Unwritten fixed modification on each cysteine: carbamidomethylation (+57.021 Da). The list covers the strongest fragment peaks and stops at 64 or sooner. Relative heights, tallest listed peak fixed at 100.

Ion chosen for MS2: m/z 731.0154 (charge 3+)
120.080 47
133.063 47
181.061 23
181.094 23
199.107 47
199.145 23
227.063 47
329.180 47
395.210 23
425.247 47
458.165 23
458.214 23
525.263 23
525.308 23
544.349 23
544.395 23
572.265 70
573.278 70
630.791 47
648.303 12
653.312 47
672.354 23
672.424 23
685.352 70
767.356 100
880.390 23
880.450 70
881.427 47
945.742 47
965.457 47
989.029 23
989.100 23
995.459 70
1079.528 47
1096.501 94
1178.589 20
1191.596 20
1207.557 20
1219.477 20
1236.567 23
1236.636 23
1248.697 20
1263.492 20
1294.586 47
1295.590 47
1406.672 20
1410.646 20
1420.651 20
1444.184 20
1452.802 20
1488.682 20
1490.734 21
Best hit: SQIDQLPDPTTDLDWSGFR
Certainty: high, 90%
PTMs: none
Calculated monoisotopic mass: 2190.0229 Da
Precursor error: +0.7 ppm
Measured neutral mass: 2190.024 Da
Residues the ladder does not order: S1-I3, D4-Q5, P7-D8, P9-T10, D12-L13, D14-R19
Matched peaks: 767.356 (y6); 995.459 (y8); 1096.501 (y9); 1294.586 (y11); 329.180 (b3); 572.265 (b5); 685.352 (b6); 1488.682 (y13-H2O); 880.390 (b8-NH3); 1178.589 (b11-H2O); 1406.672 (b13-H2O); 120.080 (F immonium); 1295.590 (y11 isotope)

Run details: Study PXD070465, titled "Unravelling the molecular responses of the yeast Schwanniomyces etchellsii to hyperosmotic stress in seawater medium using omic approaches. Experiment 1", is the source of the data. The sample: organism: Schwanniomyces etchellsii; strain: CECT 11406; material: yeast cells. Proteolysis was carried out with trypsin. Spectra from TripleTOF 6600+.